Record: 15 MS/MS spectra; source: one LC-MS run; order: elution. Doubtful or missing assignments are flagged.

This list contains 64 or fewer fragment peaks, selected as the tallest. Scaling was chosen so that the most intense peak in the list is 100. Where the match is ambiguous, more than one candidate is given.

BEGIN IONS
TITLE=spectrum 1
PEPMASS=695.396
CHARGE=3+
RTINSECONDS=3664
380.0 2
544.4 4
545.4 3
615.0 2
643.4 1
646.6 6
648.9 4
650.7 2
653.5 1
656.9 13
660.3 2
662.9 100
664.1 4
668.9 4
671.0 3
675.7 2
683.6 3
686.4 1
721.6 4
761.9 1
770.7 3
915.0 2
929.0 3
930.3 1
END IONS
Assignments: 770.7 = y_9 2+ | 721.6 = y_9-H3PO4 2+ | 615.0 = b_8-H3PO4 2+ | 662.9 = parent-H3PO4 3+
Top hit: (tmt)-VTDGISK(tmt)S(ph)PEK(tmt)R [0.50] / (tmt)-VTDGIS(ph)K(tmt)SPEK(tmt)R [0.10]
Localization is not certain.

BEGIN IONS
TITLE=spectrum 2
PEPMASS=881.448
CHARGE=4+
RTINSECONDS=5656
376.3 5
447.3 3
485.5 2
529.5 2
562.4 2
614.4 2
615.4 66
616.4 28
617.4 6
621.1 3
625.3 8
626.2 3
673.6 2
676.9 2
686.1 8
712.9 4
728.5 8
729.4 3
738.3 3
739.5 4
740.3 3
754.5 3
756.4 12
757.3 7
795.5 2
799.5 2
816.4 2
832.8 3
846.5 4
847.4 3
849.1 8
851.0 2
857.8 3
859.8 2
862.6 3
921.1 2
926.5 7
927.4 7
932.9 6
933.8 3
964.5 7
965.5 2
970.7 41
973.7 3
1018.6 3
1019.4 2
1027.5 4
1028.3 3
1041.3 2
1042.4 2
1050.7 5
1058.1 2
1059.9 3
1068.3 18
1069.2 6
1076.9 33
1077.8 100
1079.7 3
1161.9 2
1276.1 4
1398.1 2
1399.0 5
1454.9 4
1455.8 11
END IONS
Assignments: 376.3 = y_1 +K(tmt) | 447.3 = y_2 +A | 615.4 = y_4 +PA | 728.5 = y_5 +L | 799.5 = y_6 +A | 973.7 = y_8 +SS | 1027.5 = b_18 2+ | 1068.3 = b_19-H2O 2+ | 1076.9 = b_19 2+ or b_20-H3PO4 2+ | 616.4 = y_4 iso1 | 729.4 = y_5 iso1
Top hit: (tmt)-SATPATDGRAT(ph)PATEESTVPATQSSALPAAK(tmt) [0.30] / (tmt)-SAT(ph)PATDGRATPATEESTVPATQSSALPAAK(tmt) [0.20] / (tmt)-SATPATDGRATPATEES(ph)TVPATQSSALPAAK(tmt) [0.20] / (tmt)-SATPATDGRATPAT(ph)EESTVPATQSSALPAAK(tmt) [0.05]
Localization is not certain.

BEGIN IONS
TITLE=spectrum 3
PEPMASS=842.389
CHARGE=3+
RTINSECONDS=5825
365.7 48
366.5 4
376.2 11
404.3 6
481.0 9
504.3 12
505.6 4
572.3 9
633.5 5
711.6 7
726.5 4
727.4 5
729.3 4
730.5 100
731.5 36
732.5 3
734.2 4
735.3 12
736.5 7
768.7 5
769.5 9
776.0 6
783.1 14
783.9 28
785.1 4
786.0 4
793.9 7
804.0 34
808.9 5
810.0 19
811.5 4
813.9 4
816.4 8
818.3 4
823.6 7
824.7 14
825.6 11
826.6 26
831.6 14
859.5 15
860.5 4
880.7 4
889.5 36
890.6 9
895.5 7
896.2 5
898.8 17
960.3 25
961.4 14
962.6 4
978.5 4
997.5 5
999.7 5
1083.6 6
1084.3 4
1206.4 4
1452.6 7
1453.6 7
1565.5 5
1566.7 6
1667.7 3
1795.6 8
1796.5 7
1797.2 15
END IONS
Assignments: 504.3 = y_2 +QK(tmt) | 730.5 = y_4 +PE | 365.7 = y_4 2+ | 859.5 = y_5 +E | 960.3 = y_6 +T | 481.0 = y_6 2+ | 404.3 = b_2 +(tmt)-SS | 572.3 = b_4 +PA | 735.3 = b_5 +Y | 895.5 = b_6 +C(cam) | 1083.6 = b_8 +TS | 1452.6 = b_11 +S(ph)SD | 1565.5 = b_12 +I | 783.1 = b_12 2+ | 1795.6 = b_14 +TE | 898.8 = b_14 2+ | 978.5 = b_7-H2O | 824.7 = b_13-H2O 2+ | 889.5 = b_14-H2O 2+ | 376.2 = y_1 or a_2 | 810.0 = parent-H3PO4 3+ | 731.5 = y_4 iso1 | 736.5 = b_5 iso1 | 860.5 = y_5 iso1 | 961.4 = y_6 iso1 | 1453.6 = b_11 iso1 | 1566.7 = b_12 iso1 | 1796.5 = b_14 iso1
Top hit: (tmt)-SSPAYC(cam)TSS(ph)SDITEPEQK(tmt) [0.50] / (tmt)-SSPAYC(cam)TSSS(ph)DITEPEQK(tmt) [0.30] / (tmt)-SSPAYC(cam)TS(ph)SSDITEPEQK(tmt) [0.15] / (tmt)-SSPAYC(cam)T(ph)SSSDITEPEQK(tmt) [0.05]
Localization is not certain.

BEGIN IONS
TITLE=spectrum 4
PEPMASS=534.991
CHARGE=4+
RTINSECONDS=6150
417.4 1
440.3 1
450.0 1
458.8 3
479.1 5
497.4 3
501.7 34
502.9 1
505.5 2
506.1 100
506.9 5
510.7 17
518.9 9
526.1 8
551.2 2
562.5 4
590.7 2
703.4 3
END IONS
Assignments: 518.9 = y_7 2+ | 562.5 = y_8 2+ +S | 703.4 = b_3 +(tmt)-FYY | 551.2 = b_7 2+ | 510.7 = parent-H3PO4 4+
Top hit: (tmt)-FYYS(ph)SGSSS(ph)PTHAK(tmt) [0.25] / (tmt)-FYYSS(ph)GSSS(ph)PTHAK(tmt) [0.25] / (tmt)-FYYS(ph)SGSS(ph)SPTHAK(tmt) [0.05] / (tmt)-FYYSS(ph)GSS(ph)SPTHAK(tmt) [0.05]
Localization is not certain.

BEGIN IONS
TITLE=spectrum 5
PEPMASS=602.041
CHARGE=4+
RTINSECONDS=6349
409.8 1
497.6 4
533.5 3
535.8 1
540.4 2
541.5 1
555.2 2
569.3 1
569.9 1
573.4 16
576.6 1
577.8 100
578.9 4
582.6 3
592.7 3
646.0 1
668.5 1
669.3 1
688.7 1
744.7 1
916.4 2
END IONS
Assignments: 497.6 = y_13 3+ | 592.7 = y_16 3+ +LGD | 577.8 = parent-H3PO4 4+
Top hit: (tmt)-S(ph)FSLGDLSHSPQTAQHVER [0.45] / (tmt)-SFS(ph)LGDLSHSPQTAQHVER [0.45]
Localization is not certain.

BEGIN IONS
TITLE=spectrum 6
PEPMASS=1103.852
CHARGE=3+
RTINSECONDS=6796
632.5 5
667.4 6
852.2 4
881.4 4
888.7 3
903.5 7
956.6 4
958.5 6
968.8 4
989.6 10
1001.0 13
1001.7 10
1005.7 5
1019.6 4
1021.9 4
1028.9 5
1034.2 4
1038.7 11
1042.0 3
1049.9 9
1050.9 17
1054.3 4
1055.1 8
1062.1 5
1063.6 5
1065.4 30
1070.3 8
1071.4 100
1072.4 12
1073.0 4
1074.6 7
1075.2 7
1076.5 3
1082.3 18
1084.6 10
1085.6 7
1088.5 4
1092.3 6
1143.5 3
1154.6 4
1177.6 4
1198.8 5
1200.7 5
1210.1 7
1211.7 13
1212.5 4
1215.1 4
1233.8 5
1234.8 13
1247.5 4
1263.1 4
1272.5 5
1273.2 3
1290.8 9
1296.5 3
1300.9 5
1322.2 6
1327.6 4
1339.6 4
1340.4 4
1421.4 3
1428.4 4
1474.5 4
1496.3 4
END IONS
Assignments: 667.4 = y_4 | 1234.8 = y_9 | 888.7 = y_13 2+ | 1001.0 = y_15 2+ +PQ | 1084.6 = y_16 2+ +S(ph) | 1339.6 = y_22 2+ | 632.5 = b_4 | 958.5 = b_8 | 1200.7 = b_20 2+ | 1322.2 = b_22 2+ +QD | 1092.3 = y_17-H3PO4 2+ | 1198.8 = y_20-H3PO4 2+ | 1290.8 = y_22-H3PO4 2+ | 1211.7 = b_11-H3PO4 | 989.6 = b_17-H3PO4 2+ | 1273.2 = b_22-H3PO4 2+ | 1038.7 = y_7 or b_17 2+ | 1071.4 = parent-H3PO4 3+ | 1212.5 = b_11-H3PO4 iso1
Top hit: (tmt)-TEGDSPAAALS(ph)PQM(ox)HQEPVQQDFSGK(tmt) [0.95]
Monoisotopic mass: 3308.5426 Da | Bond coverage: 8 of 25

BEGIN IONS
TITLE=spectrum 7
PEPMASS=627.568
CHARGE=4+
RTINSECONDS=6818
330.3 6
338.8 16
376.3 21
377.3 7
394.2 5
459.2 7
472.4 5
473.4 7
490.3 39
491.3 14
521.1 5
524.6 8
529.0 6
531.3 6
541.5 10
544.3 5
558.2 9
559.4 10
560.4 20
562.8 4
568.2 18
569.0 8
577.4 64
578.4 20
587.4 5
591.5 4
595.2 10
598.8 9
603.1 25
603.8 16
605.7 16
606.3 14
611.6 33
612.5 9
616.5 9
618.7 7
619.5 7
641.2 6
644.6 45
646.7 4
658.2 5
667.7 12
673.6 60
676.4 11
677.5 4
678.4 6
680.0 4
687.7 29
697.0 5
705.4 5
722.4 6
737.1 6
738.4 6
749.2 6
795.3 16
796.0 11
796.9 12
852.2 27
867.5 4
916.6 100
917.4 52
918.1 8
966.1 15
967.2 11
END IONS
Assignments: 376.3 = y_1 +K(tmt) | 490.3 = y_2 +N | 577.4 = y_3 +S | 676.4 = y_4 +V | 338.8 = y_4 2+ | 568.2 = y_8 2+ | 541.5 = b_5 2+ | 687.7 = b_7 2+ +EY | 795.3 = b_9 2+ +TD | 852.2 = b_10 2+ +L | 916.6 = b_11 2+ +E | 966.1 = b_12 2+ +V | 472.4 = y_2-H2O | 560.4 = y_3-NH3 | 867.5 = b_11-H3PO4 2+ | 603.1 = parent-H3PO4 4+ | 377.3 = y_1 iso1 | 491.3 = y_2 iso1 | 578.4 = y_3 iso1 | 677.5 = y_4 iso1
Top hit: (tmt)-DDS(ph)PK(tmt)EYTDLEVSNK(tmt) [0.95]
Monoisotopic mass: 2506.2449 Da | Bond coverage: 8 of 14

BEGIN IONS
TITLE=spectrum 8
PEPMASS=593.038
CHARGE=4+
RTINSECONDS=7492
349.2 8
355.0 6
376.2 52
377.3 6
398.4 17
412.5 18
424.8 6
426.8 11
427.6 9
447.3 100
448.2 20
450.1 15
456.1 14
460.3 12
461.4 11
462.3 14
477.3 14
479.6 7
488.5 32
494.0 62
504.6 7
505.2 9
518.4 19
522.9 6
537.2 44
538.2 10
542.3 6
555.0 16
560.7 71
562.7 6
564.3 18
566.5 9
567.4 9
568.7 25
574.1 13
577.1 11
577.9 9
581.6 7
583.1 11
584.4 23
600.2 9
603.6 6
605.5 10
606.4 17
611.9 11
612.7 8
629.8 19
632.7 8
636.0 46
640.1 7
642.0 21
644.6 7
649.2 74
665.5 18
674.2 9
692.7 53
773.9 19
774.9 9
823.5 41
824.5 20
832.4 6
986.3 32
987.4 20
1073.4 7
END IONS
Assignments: 376.2 = y_1 +K(tmt) | 447.3 = y_2 +A | 518.4 = y_3 +A | 600.2 = y_10 2+ | 649.2 = y_11 2+ +P | 692.7 = y_12 2+ +S | 773.9 = y_13 2+ +Y | 986.3 = b_6 | 1073.4 = b_7 +S | 832.4 = b_13 2+ | 562.7 = y_9-H2O 2+ | 605.5 = y_4 or b_9-H2O 2+ | 823.5 = b_5 or b_13-H2O 2+ | 568.7 = parent-H3PO4 4+ | 377.3 = y_1 iso1 | 448.2 = y_2 iso1 | 987.4 = b_6 iso1
Top hit: (tmt)-ESS(ph)PLYSPGFSDSTSAAK(tmt) [0.80] / (tmt)-ES(ph)SPLYSPGFSDSTSAAK(tmt) [0.15]
Localization is not certain.

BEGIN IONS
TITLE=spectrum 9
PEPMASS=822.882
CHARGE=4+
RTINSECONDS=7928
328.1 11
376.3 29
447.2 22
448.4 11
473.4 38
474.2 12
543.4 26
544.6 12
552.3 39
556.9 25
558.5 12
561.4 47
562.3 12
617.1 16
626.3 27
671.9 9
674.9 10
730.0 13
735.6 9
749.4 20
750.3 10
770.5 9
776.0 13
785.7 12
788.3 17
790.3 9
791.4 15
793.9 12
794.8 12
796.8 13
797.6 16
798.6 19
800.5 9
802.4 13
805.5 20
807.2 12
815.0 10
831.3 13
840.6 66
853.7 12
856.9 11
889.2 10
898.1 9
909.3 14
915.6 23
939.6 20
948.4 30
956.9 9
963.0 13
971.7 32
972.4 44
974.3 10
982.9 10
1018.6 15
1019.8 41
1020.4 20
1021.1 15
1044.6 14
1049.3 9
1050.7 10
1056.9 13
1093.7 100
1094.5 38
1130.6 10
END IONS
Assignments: 376.3 = y_1 +K(tmt) | 447.2 = y_2 +A | 561.4 = y_3 +N | 552.3 = y_8 2+ | 805.5 = y_12 2+ | 840.6 = b_14 2+ | 889.2 = b_15 2+ +P | 1019.8 = b_17 2+ +FD | 1093.7 = b_18 2+ +F | 791.4 = b_14-H3PO4 2+ | 1044.6 = b_9-H3PO4 or b_18-H3PO4 2+ | 798.6 = parent-H3PO4 4+ | 562.3 = y_3 iso1
Top hit: (tmt)-MGQAGS(ph)TISNSHAQPFDFPDDSQNAK(tmt) [0.35] / (tmt)-MGQAGSTISNS(ph)HAQPFDFPDDSQNAK(tmt) [0.25] / (tmt)-MGQAGST(ph)ISNSHAQPFDFPDDSQNAK(tmt) [0.15] / (tmt)-MGQAGSTIS(ph)NSHAQPFDFPDDSQNAK(tmt) [0.15]
Localization is not certain.

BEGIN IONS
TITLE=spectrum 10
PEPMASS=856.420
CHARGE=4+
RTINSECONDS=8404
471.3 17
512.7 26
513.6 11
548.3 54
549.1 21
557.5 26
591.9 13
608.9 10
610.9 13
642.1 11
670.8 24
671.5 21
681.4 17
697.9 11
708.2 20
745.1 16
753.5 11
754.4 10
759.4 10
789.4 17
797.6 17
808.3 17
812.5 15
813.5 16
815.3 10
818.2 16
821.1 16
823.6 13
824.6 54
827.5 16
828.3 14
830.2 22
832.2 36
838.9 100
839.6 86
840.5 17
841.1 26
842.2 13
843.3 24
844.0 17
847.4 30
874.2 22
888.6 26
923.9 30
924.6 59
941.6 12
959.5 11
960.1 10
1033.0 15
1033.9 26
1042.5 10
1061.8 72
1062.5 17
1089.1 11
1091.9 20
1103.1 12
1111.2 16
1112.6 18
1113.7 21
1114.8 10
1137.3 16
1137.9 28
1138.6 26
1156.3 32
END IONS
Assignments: 888.6 = y_14 2+ | 923.9 = y_15 2+ +A | 959.5 = y_16 2+ +A | 1033.0 = y_17 2+ +M(ox) | 1061.8 = y_18 2+ +G | 681.4 = b_5 | 812.5 = b_6 +M | 1042.5 = b_8 +ET | 1113.7 = b_9 +A | 824.6 = b_15 2+ | 874.2 = b_16 2+ +V | 838.9 = y_13 2+ or y_23-H3PO4 3+ | 941.6 = y_6 or b_7 | 832.2 = parent-H3PO4 4+ | 1114.8 = b_9 iso1
Top hit: (tmt)-SPPVAMETASTGM(ox)AAVPDALDHSPSST(ph)LK(tmt) [0.40] / (tmt)-SPPVAMETASTGM(ox)AAVPDALDHSPSS(ph)TLK(tmt) [0.35] / (tmt)-SPPVAMETASTGM(ox)AAVPDALDHSPS(ph)STLK(tmt) [0.15] / (tmt)-SPPVAMETASTGM(ox)AAVPDALDHS(ph)PSSTLK(tmt) [0.05]
Localization is not certain.

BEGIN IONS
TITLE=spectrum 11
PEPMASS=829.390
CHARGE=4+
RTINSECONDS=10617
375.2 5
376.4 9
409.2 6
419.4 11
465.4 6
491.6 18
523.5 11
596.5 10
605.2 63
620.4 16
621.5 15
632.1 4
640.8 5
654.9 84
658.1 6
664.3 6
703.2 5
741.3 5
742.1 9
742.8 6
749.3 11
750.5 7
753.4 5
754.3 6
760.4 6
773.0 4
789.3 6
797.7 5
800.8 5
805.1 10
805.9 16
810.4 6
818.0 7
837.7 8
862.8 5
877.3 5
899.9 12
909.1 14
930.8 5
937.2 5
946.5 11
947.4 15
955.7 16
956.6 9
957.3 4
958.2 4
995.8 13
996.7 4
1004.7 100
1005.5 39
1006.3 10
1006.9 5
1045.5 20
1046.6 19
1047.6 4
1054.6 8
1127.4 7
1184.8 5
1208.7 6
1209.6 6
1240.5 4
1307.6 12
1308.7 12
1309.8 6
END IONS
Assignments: 376.4 = y_1 +K(tmt) | 620.4 = y_3 +ED | 749.3 = y_4 +E | 375.2 = y_4 2+ | 741.3 = y_10 2+ | 1004.7 = y_16 2+ | 760.4 = b_5 | 1045.5 = b_8 +GLD | 523.5 = b_8 2+ | 1208.7 = b_9 +Y | 1307.6 = b_10 +V | 773.0 = b_13-H2O 2+ | 947.4 = y_15-NH3 2+ or y_15-H2O 2+ | 955.7 = y_16-H3PO4 2+ or y_15 2+ | 805.1 = parent-H3PO4 4+ | 1308.7 = b_10 iso1
Top hit: (tmt)-TEATQGLDYVPSAGTIS(ph)PTSS(ph)LEEDK(tmt) [0.35] / (tmt)-TEATQGLDYVPSAGTIS(ph)PTS(ph)SLEEDK(tmt) [0.30] / (tmt)-TEATQGLDYVPSAGTIS(ph)PT(ph)SSLEEDK(tmt) [0.15]
Localization is not certain.

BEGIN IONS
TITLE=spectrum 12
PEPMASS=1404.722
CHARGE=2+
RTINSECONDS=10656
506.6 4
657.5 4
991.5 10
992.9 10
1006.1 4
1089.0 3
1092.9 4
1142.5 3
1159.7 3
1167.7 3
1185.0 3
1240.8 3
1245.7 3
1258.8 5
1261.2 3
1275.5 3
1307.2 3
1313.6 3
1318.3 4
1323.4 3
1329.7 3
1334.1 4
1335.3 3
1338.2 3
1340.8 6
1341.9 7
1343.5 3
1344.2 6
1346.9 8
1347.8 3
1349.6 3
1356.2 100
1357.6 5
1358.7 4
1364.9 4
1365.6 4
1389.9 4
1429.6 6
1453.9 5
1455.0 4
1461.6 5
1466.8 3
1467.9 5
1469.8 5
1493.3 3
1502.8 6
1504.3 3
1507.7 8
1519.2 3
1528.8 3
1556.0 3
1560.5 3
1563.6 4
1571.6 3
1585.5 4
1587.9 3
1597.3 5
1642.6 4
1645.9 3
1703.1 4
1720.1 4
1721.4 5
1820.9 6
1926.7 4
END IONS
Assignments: 991.5 = y_7 | 1340.8 = y_10 +PHD | 1453.9 = y_11 +I | 1240.8 = b_9 | 1467.9 = b_12-H3PO4 | 1720.1 = b_14-H3PO4 | 1356.2 = parent-H3PO4 2+ | 1455.0 = y_11 iso1
Top hit: (tmt)-IGS(ph)TTNPFLDIPHDPNAAVYK(tmt) [0.35] / (tmt)-IGSTT(ph)NPFLDIPHDPNAAVYK(tmt) [0.25] / (tmt)-IGST(ph)TNPFLDIPHDPNAAVYK(tmt) [0.25]
Localization is not certain.

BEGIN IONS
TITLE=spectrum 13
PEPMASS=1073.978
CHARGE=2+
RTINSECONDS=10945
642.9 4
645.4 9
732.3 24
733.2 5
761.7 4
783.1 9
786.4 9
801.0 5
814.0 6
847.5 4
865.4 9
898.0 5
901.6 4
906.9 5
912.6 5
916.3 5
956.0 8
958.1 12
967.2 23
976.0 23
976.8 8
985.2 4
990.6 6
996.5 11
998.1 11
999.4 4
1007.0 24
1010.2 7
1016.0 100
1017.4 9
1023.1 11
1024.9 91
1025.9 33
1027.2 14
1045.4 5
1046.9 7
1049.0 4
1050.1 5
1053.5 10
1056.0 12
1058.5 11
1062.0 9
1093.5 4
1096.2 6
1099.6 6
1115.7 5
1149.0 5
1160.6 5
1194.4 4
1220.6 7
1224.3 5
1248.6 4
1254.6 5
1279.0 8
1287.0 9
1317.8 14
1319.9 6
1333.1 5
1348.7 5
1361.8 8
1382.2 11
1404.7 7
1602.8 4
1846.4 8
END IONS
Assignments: 786.4 = y_7 | 996.5 = y_9 +PI | 1317.8 = y_12 +PGS(ph) | 1404.7 = y_13 +S | 1248.6 = b_10 | 645.4 = b_5-H3PO4 | 732.3 = b_6-H3PO4 | 1053.5 = b_9-H3PO4 | 801.0 = b_14-H3PO4 2+ | 865.4 = b_15-H3PO4 2+ | 1024.9 = parent-H3PO4 2+ | 733.2 = b_6-H3PO4 iso1
Top hit: (tmt)-S(ph)ATSSSPGS(ph)PIHSLETSL [0.40] / (tmt)-SATSS(ph)SPGS(ph)PLHSLETSL [0.15] / (tmt)-SATSSS(ph)PGS(ph)PIHSLETSL [0.10] / (tmt)-SATSS(ph)SPGS(ph)PIHSLETSL [0.10]

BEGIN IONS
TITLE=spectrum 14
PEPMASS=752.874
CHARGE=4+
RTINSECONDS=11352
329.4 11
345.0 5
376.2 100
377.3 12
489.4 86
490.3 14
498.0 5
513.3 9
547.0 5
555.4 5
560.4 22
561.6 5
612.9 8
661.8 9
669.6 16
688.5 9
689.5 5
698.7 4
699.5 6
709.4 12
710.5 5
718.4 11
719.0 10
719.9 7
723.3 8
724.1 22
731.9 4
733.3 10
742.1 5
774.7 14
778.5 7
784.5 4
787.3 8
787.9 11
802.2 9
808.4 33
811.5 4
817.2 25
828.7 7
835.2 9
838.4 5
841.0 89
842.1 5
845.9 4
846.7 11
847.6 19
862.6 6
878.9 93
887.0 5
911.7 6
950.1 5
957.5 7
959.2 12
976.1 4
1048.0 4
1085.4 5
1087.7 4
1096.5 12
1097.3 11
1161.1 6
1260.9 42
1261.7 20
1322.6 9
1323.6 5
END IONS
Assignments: 376.2 = y_1 +K(tmt) | 489.4 = y_2 +I | 560.4 = y_3 +A | 688.5 = y_4 +Q | 723.3 = y_10 2+ | 787.3 = y_11 2+ +Q | 959.2 = y_14 2+ +DDL | 513.3 = b_3 +(tmt)-VPS | 709.4 = b_5 +PV | 1322.6 = b_10 | 661.8 = b_10 2+ | 718.4 = b_11 2+ +L | 846.7 = b_13 2+ +QE | 976.1 = b_15 2+ +EE | 1096.5 = b_17 2+ +QL | 1161.1 = b_18 2+ +E | 1260.9 = b_20 2+ +QA | 835.2 = y_12-H2O 2+ | 950.1 = y_14-H2O 2+ | 612.9 = b_10-H3PO4 2+ | 669.6 = b_11-H3PO4 2+ | 733.3 = b_12-H3PO4 2+ | 862.6 = b_14-H3PO4 2+ | 377.3 = y_1 iso1 | 490.3 = y_2 iso1 | 689.5 = y_4 iso1 | 710.5 = b_5 iso1 | 1323.6 = b_10 iso1
Top hit: (tmt)-VPSPVSS(ph)EDDLQEEEQLEQAIK(tmt) [0.45] / (tmt)-VPSPVS(ph)SEDDLQEEEQLEQAIK(tmt) [0.45]
Localization is not certain.

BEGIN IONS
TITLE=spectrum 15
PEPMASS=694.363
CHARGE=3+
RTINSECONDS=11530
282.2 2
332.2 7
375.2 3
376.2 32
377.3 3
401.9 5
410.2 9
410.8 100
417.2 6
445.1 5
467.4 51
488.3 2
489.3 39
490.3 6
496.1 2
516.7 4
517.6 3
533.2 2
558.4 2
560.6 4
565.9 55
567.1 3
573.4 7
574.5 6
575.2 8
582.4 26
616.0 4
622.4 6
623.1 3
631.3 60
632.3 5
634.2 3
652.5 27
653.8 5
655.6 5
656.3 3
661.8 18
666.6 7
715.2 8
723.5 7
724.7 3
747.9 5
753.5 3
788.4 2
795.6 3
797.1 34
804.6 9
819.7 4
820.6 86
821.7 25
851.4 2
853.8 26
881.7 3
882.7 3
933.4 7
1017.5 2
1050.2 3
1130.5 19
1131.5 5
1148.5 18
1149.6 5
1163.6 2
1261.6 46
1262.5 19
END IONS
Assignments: 376.2 = y_1 +K(tmt) | 489.3 = y_2 +L | 652.5 = y_3 +Y | 723.5 = y_4 +A | 820.6 = y_5 +P | 410.8 = y_5 2+ | 467.4 = y_6 2+ +L | 616.0 = y_9 2+ +PSI | 851.4 = b_5 | 1148.5 = b_8 +PSI | 575.2 = b_8 2+ | 1261.6 = b_9 +L | 631.3 = b_9 2+ | 715.2 = b_11 2+ +PA | 797.1 = b_12 2+ +Y | 853.8 = b_13 2+ +L | 753.5 = b_5-H3PO4 | 1130.5 = b_8-H2O | 565.9 = b_8-H2O 2+ | 1163.6 = b_9-H3PO4 | 582.4 = b_9-H3PO4 2+ | 747.9 = b_12-H3PO4 2+ | 804.6 = b_13-H3PO4 2+ | 656.3 = a_4 | 661.8 = parent-H3PO4 3+ | 377.3 = y_1 iso1 | 490.3 = y_2 iso1 | 821.7 = y_5 iso1 | 1131.5 = b_8-H2O iso1 | 1149.6 = b_8 iso1 | 1262.5 = b_9 iso1
Top hit: (tmt)-SVS(ph)TS(ph)PSILPAYLK(tmt) [0.35] / (tmt)-S(ph)VSTS(ph)PSILPAYLK(tmt) [0.25] / (tmt)-S(ph)VS(ph)TSPSILPAYLK(tmt) [0.15] / (tmt)-SVST(ph)S(ph)PSILPAYLK(tmt) [0.10]
Localization is not certain.

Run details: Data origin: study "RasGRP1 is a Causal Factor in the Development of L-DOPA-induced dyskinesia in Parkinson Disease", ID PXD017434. Derived from Mus musculus. Conditions of this sample: material: striatum; treatment: L-DOPA; extract: phosphopeptide enrichment (Fe-NTA). Peptides were generated by digestion with trypsin. Fragmentation: CID; instrument: Orbitrap Fusion. Fragment masses are of low resolution, good to about 0.5 m/z.